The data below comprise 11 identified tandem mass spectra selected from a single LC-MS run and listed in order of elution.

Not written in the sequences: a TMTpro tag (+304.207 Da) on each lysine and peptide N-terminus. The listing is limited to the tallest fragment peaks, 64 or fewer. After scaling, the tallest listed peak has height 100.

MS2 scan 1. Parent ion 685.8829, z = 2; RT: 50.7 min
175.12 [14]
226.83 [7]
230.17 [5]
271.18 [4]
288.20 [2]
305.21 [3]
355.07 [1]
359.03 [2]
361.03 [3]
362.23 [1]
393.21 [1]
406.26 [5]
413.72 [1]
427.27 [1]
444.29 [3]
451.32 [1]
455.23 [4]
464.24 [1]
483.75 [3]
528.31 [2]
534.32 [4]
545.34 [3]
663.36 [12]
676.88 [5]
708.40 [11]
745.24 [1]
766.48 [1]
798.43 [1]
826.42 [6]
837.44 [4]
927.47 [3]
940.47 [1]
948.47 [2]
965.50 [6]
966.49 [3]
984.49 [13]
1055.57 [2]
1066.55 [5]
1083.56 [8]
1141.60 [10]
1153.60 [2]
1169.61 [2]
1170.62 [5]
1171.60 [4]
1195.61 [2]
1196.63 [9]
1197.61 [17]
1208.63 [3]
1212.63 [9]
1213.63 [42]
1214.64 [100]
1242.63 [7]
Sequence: TQEYTGVLR
How sure: 99%
Modifications: only the fixed ones; Chemical formula: C54[13C]7H100N14[15N]2O19; Share of listed intensity explained: 32%; Residues whose order the peaks leave open: none
Assigned peaks: 175.12 is y_1+, 271.18 is y_2-NH3+, 288.20 is y_2+, 305.21 is tag ion, 406.26 is b_1+, 427.27 is y_4-NH3+, 444.29 is y_4+, 528.31 is y_5-NH3+, 534.32 is b_2+, 545.34 is y_5+, 663.36 is b_3+, 676.88 is precursor-H2O++, 708.40 is y_6+, 798.43 is a_4+, 826.42 is b_4+, 837.44 is y_7+, 927.47 is b_5+, 948.47 is y_8-NH3+, 965.50 is y_8+, 966.49 is b_6-H2O+, 984.49 is b_6+, 1055.57 is a_7+, 1083.56 is b_7+

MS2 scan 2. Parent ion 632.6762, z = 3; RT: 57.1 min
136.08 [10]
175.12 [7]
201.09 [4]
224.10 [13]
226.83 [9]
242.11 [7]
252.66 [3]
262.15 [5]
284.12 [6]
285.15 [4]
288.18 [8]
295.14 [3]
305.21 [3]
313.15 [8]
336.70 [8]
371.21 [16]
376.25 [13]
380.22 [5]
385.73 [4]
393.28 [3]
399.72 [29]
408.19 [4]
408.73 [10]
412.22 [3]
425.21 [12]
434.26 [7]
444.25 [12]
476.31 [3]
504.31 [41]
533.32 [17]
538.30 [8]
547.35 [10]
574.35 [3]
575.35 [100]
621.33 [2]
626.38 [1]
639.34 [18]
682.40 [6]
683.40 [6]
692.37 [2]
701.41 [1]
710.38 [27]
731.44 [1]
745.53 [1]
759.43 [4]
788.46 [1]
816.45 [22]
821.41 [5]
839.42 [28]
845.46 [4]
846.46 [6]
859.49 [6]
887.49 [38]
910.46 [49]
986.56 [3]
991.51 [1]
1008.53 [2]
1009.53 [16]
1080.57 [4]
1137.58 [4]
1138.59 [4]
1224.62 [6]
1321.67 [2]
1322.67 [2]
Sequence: AQAPSGAVAEATLYSR
How sure: 99%
Modifications: only the fixed ones; Chemical formula: C76[13C]7H135N21[15N]2O27; Share of listed intensity explained: 74%; Residues whose order the peaks leave open: none
Assigned peaks: 136.08 is imm. Y, 175.12 is y_1+, 201.09 is internal-AE, 224.10 is internal-PSG-H2O, 242.11 is internal-PSG, 262.15 is y_2+, 305.21 is tag ion, 313.15 is internal-APSG, 376.25 is b_1+, 408.19 is y_3-NH3+, 412.22 is internal-PSGAV, 425.21 is y_3+, 476.31 is a_2+, 504.31 is b_2+, 538.30 is y_4+, 547.35 is a_3+, 575.35 is b_3+, 621.33 is y_5-H2O+, 639.34 is y_5+, 692.37 is y_6-H2O+, 710.38 is y_6+, 731.44 is a_5+, 759.43 is b_5+, 788.46 is a_6+, 816.45 is b_6+, 821.41 is y_7-H2O+, 839.42 is y_7+, 859.49 is a_7+, 887.49 is b_7+, 910.46 is y_8+, 986.56 is b_8+, 991.51 is y_9-H2O+, 1009.53 is y_9+, 1080.57 is y_10+, 1137.58 is y_11+, 1138.59 is y_11+ isotope, 1224.62 is y_12+, 1321.67 is y_13+, 1322.67 is y_13+ isotope
Probable co-eluting peptide: EVPADAYYGVHTLR, charge 3, m/z 632.34; its peaks: 533.32 is b_2+, 682.40 is y_6+, 701.41 is b_4+, 845.46 is y_7+, 1008.53 is y_8+

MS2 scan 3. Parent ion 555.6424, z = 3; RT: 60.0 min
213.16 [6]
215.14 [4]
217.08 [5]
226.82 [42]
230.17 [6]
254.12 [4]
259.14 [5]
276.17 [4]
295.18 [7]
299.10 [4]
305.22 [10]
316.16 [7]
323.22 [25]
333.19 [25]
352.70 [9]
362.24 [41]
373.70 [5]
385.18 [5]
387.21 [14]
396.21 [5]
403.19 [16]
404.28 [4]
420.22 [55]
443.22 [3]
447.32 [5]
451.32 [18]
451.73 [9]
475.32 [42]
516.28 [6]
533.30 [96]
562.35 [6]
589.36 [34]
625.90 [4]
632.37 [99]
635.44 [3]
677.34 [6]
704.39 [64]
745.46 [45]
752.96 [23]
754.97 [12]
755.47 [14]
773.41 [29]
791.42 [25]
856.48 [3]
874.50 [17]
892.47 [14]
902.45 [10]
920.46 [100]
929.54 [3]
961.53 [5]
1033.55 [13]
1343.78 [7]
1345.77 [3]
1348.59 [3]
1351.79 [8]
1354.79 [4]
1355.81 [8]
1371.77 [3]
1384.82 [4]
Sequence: GLNDSEIVISGTR
How sure: 99%
Modifications: only the fixed ones; Chemical formula: C64[13C]7H122N18[15N]2O25; Share of listed intensity explained: 74%; Residues whose order the peaks leave open: T12-R13
Assigned peaks: 213.16 is internal-IV, 217.08 is internal-SE, 259.14 is y_2-NH3+, 276.17 is y_2+, 305.22 is tag ion, 316.16 is y_3-NH3+, 333.19 is y_3+, 362.24 is b_1+, 403.19 is y_4-NH3+, 420.22 is y_4+, 447.32 is a_2+, 475.32 is b_2+, 516.28 is y_5-NH3+, 533.30 is y_5+, 589.36 is b_3+, 632.37 is y_6+, 704.39 is b_4+, 745.46 is y_7+, 773.41 is b_5-H2O+, 791.42 is b_5+, 856.48 is y_8-H2O+, 874.50 is y_8+, 892.47 is a_6+, 902.45 is b_6-H2O+, 920.46 is b_6+, 961.53 is y_9+, 1033.55 is b_7+

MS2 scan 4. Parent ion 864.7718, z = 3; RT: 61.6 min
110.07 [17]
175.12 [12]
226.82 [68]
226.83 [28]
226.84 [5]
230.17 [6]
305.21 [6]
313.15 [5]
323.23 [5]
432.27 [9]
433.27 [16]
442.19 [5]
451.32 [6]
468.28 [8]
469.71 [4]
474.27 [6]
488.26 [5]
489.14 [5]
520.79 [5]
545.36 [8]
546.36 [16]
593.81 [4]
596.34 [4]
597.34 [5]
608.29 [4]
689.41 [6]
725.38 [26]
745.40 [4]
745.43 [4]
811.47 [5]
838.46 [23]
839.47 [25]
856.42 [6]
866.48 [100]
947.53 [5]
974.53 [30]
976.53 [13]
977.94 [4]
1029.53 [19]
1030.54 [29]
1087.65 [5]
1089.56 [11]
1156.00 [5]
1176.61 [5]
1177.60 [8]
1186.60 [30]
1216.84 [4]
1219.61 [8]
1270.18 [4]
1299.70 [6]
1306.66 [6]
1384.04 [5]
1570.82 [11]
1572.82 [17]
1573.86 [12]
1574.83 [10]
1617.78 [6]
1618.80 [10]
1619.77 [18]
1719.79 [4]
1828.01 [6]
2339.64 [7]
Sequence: YQELHPNTEFPGTATIQADR
How sure: 90%
Modifications: only the fixed ones; Chemical formula: C108[13C]7H175N29[15N]2O37; Share of listed intensity explained: 24%; Residues whose order the peaks leave open: P6-N7, T8-E9, P11-D19
Assigned peaks: 110.07 is imm. H, 175.12 is y_1+, 305.21 is tag ion, 313.15 is internal-PNT, 442.19 is internal-PNTE, 468.28 is b_1+, 488.26 is b_5++, 593.81 is b_7++, 596.34 is b_2+, 725.38 is b_3+, 838.46 is b_4+, 839.47 is b_4+ isotope, 1029.53 is y_10+, 1176.61 is y_11+, 1617.78 is y_15+, 1618.80 is y_15+ isotope

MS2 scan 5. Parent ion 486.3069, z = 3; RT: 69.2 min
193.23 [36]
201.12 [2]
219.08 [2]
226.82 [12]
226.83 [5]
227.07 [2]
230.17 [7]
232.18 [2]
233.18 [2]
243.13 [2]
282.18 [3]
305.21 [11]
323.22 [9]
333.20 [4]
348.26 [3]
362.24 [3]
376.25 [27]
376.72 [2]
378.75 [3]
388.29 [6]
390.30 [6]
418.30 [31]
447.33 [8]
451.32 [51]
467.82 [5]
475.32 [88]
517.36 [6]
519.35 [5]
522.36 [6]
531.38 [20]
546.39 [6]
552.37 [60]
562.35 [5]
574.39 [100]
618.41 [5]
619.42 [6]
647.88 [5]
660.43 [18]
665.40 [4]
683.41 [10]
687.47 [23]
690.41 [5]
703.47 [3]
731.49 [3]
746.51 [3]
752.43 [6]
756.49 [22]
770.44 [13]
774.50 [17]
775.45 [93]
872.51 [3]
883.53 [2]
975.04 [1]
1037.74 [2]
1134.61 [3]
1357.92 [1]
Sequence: AVVLSMTK
How sure: 99%
Modifications: only the fixed ones; Chemical formula: C53[13C]14H119N11[15N]4O17S; Share of listed intensity explained: 59%; Residues whose order the peaks leave open: none
Assigned peaks: 201.12 is internal-LS, 219.08 is internal-SM, 305.21 is tag ion, 333.20 is y_3-H2O++, 348.26 is a_1+, 376.25 is b_1+, 376.72 is y_4-H2O++, 447.33 is a_2+, 451.32 is y_1+, 475.32 is b_2+, 546.39 is a_3+, 552.37 is y_2+, 574.39 is b_3+, 665.40 is y_3-H2O+, 683.41 is y_3+, 687.47 is b_4+, 746.51 is a_5+, 752.43 is y_4-H2O+, 756.49 is b_5-H2O+, 770.44 is y_4+, 774.50 is b_5+, 883.53 is y_5+

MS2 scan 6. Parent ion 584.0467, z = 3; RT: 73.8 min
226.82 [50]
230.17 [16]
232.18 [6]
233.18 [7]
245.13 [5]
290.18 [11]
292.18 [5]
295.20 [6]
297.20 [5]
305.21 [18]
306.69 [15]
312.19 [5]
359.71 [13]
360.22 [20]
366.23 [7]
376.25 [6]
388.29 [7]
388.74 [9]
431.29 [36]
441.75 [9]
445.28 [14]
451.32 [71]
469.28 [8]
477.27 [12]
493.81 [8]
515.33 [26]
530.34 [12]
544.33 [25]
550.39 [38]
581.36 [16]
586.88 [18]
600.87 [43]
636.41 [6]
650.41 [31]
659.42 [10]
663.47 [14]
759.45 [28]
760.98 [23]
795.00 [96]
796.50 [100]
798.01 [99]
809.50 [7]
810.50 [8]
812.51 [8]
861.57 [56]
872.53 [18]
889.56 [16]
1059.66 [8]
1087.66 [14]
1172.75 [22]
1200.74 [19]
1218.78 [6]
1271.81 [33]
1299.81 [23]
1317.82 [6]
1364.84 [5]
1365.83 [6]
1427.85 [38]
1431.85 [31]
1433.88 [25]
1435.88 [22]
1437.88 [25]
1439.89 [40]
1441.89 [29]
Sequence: ARPFLPTLVK
How sure: 99%
Modifications: only the fixed ones; Chemical formula: C71[13C]14H142N16[15N]4O18; Share of listed intensity explained: 43%; Residues whose order the peaks leave open: P3-F4
Assigned peaks: 305.21 is tag ion, 306.69 is b_3-NH3++, 312.19 is internal-LPT, 376.25 is b_1+, 388.74 is b_4++, 431.29 is y_5++, 445.28 is b_5++, 451.32 is y_1+, 493.81 is b_6++, 515.33 is b_2-NH3+, 544.33 is b_7++, 550.39 is y_2+, 600.87 is b_8++, 650.41 is b_9++, 663.47 is y_3+, 759.45 is b_4-NH3+, 861.57 is y_5+, 872.53 is b_5-NH3+, 889.56 is b_5+, 1059.66 is a_7+, 1087.66 is b_7+, 1172.75 is a_8+, 1200.74 is b_8+, 1218.78 is y_8+, 1271.81 is a_9+, 1299.81 is b_9+

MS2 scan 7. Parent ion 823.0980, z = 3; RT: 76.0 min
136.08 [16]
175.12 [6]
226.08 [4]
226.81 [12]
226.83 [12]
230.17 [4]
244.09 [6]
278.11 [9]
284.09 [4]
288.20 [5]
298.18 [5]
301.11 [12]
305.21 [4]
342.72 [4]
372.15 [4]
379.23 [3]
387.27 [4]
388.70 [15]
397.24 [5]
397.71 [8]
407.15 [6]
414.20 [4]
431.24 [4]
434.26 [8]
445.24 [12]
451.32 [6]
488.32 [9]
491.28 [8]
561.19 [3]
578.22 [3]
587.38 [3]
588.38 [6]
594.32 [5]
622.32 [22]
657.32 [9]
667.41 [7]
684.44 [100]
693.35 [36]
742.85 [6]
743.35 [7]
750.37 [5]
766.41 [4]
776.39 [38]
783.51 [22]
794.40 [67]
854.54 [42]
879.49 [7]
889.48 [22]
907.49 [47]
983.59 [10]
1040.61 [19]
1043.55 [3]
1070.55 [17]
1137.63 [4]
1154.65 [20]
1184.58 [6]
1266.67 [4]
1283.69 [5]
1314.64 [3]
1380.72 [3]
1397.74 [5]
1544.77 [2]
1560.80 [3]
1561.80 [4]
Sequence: EGMATIYNENGEAVPVTVLR
How sure: 99%
Modifications: only the fixed ones; Chemical formula: C101[13C]7H176N26[15N]2O35S; Share of listed intensity explained: 83%; Residues whose order the peaks leave open: none
Assigned peaks: 136.08 is imm. Y, 175.12 is y_1+, 226.08 is internal-NE-H2O, 244.09 is internal-NE, 278.11 is internal-YN, 288.20 is y_2+, 298.18 is internal-PVT, 301.11 is internal-ENG, 305.21 is tag ion, 342.72 is y_6++, 372.15 is internal-NGEA, 387.27 is y_3+, 397.24 is internal-VPVT, 407.15 is internal-YNE, 434.26 is b_1+, 488.32 is y_4+, 491.28 is b_2+, 587.38 is y_5+, 594.32 is a_3+, 622.32 is b_3+, 667.41 is y_6-NH3+, 684.44 is y_6+, 693.35 is b_4+, 766.41 is a_5+, 776.39 is b_5-H2O+, 783.51 is y_7+, 794.40 is b_5+, 854.54 is y_8+, 879.49 is a_6+, 889.48 is b_6-H2O+, 907.49 is b_6+, 983.59 is y_9+, 1040.61 is y_10+, 1070.55 is b_7+, 1137.63 is y_11-NH3+, 1154.65 is y_11+, 1184.58 is b_8+, 1266.67 is y_12-NH3+, 1283.69 is y_12+, 1380.72 is y_13-NH3+, 1397.74 is y_13+, 1560.80 is y_14+, 1561.80 is y_14+ isotope

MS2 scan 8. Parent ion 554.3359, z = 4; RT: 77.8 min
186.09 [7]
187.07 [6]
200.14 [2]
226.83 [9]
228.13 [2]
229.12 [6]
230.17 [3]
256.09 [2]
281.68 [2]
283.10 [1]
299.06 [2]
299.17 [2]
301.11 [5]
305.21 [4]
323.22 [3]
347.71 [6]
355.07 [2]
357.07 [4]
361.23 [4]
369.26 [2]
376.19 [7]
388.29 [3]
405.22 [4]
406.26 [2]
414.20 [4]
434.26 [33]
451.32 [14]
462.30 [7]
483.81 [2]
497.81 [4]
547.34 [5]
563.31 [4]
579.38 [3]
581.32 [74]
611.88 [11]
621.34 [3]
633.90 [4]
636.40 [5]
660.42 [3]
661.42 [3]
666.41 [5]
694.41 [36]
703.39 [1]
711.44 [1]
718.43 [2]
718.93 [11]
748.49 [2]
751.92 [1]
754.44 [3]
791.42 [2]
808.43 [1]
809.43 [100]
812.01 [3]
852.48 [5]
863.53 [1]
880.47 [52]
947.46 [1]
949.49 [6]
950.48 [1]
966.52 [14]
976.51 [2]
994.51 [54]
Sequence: KWWIVDAAGQK
How sure: 90%
Modifications: only the fixed ones; Chemical formula: C86[13C]21H167N19[15N]6O24; Share of listed intensity explained: 11%; Residues whose order the peaks leave open: W3-I4
Assigned peaks: 281.68 is y_2-NH3++, 305.21 is tag ion, 369.26 is b_1++, 451.32 is y_1+, 462.30 is b_2++, 579.38 is y_2+, 611.88 is b_4++, 636.40 is y_3+, 661.42 is b_5++, 718.93 is b_6++, 754.44 is b_7++

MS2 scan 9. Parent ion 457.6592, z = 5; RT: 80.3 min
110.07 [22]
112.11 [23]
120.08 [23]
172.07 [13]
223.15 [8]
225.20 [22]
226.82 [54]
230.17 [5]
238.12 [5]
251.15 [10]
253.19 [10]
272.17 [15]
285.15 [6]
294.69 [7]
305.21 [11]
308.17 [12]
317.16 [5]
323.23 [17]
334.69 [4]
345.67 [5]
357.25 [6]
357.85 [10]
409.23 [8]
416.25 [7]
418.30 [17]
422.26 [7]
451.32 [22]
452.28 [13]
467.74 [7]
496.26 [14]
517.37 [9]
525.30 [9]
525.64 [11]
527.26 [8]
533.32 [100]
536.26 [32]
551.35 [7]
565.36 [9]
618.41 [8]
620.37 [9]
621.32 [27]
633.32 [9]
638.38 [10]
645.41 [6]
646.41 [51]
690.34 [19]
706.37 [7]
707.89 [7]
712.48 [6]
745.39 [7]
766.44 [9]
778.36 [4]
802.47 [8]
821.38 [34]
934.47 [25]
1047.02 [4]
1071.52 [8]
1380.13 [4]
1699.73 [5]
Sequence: LDLINGIGIHLMGHSHPR
How sure: 99%
Modifications: only the fixed ones; Chemical formula: C95[13C]7H167N29[15N]2O26S; Share of listed intensity explained: 58%; Residues whose order the peaks leave open: I4-N5, G6-I7, G8-I9, P17-R18
Assigned peaks: 110.07 is imm. H, 172.07 is internal-NG, 223.15 is internal-IH-CO, 251.15 is internal-IH, 272.17 is y_2+, 285.15 is internal-ING, 305.21 is tag ion, 308.17 is internal-GIH, 317.16 is y_5++, 345.67 is y_6++, 357.85 is y_9+++, 409.23 is y_3+, 418.30 is b_1+, 467.74 is y_8++, 496.26 is y_4+, 527.26 is y_9-H2O++, 533.32 is b_2+, 536.26 is y_9++, 618.41 is a_3+, 621.32 is y_11++, 633.32 is y_5+, 646.41 is b_3+, 690.34 is y_6+, 706.37 is y_13++, 821.38 is y_7+, 934.47 is y_8+, 1071.52 is y_9+

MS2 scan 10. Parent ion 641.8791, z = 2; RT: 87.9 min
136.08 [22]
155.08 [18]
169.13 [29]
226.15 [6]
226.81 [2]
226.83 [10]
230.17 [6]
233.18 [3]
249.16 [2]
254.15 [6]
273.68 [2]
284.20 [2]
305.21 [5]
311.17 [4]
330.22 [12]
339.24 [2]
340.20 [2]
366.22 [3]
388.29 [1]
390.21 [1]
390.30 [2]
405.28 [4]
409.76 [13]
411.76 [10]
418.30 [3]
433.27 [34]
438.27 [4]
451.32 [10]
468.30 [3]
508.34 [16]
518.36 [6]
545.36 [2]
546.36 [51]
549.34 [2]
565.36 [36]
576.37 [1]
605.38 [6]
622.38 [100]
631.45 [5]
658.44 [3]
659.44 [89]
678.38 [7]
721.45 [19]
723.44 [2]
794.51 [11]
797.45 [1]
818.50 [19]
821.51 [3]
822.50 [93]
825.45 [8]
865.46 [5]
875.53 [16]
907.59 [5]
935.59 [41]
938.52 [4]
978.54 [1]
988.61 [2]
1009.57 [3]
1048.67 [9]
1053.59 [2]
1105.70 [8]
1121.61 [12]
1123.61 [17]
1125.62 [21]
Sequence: IMEFLAVR
How sure: 90%
Modifications: only the fixed ones; Chemical formula: C53[13C]7H100N12[15N]2O14S; Share of listed intensity explained: 5%; Residues whose order the peaks leave open: V7-R8
Assigned peaks: 305.21 is tag ion, 390.30 is a_1+, 418.30 is b_1+, 549.34 is b_2+, 605.38 is y_5+, 678.38 is b_3+, 797.45 is a_4+, 825.45 is b_4+, 865.46 is y_7+, 938.52 is b_5+, 1009.57 is b_6+
Probable co-eluting peptide: QILYLLGPVGGGK, charge 3, m/z 641.74; its peaks: 451.32 is y_1+, 508.34 is y_2+, 546.36 is b_2+, 565.36 is y_3+, 622.38 is y_4+, 659.44 is b_3+, 721.45 is y_5+, 818.50 is y_6+, 822.50 is b_4+, 875.53 is y_7+, 935.59 is b_5+, 988.61 is y_8+, 1048.67 is b_6+

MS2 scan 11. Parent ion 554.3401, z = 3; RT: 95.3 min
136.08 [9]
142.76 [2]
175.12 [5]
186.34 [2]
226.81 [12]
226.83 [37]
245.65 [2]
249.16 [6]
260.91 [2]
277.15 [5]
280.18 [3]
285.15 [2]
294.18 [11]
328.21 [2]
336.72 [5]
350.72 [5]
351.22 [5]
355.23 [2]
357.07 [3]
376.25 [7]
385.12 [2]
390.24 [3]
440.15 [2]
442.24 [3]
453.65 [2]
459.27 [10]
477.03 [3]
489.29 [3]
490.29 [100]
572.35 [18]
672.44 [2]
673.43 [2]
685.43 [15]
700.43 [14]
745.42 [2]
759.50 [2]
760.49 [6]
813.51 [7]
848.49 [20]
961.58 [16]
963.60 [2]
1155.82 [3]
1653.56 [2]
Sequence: ANPLLYLINGLR
How sure: 99%
Modifications: only the fixed ones; Chemical formula: C71[13C]7H130N18[15N]2O19; Share of listed intensity explained: 66%; Residues whose order the peaks leave open: P3-L4, N9-L11
Assigned peaks: 136.08 is imm. Y, 175.12 is y_1+, 249.16 is internal-LY-CO, 277.15 is internal-LY, 285.15 is internal-ING, 376.25 is b_1+, 390.24 is internal-LLY, 442.24 is y_4-NH3+, 459.27 is y_4+, 490.29 is b_2+, 572.35 is y_5+, 672.44 is a_4+, 685.43 is y_6+, 700.43 is b_4+, 813.51 is b_5+, 848.49 is y_7+, 961.58 is y_8+

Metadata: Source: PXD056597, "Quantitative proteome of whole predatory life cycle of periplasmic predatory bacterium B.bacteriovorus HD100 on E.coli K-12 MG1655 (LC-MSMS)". The sample analysed here came from Bdellovibrio bacteriovorus HD100. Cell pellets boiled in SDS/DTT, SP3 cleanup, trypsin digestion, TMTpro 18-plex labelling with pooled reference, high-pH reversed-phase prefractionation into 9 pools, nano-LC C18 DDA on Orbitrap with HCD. Experimental condition: strain: HD100 and K-12 MG1655; material: cell pellet; genotype: wild type; medium: Ca/HEPES buffer. Protease for the digest: trypsin. Spectra were acquired on Orbitrap Fusion Lumos.